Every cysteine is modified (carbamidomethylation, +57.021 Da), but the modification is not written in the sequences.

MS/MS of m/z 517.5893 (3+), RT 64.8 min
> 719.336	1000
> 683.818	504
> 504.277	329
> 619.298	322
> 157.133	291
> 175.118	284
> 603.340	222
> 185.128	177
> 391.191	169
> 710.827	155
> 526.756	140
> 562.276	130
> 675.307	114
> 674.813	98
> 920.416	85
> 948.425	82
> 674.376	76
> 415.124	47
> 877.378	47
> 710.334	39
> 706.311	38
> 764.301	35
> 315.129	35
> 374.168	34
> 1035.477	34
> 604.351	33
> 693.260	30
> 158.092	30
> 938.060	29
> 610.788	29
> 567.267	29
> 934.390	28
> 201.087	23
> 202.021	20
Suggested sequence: unassigned

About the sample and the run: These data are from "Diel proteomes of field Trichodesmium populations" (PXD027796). Experimental condition: organism: Trichodesmium; material: colonies of mixed morphology; setting: open ocean surface, subtropical Atlantic; extract: SDS protein extract, tryptic digest. Digest: trypsin. What were the spectra measured on? Q Exactive HF.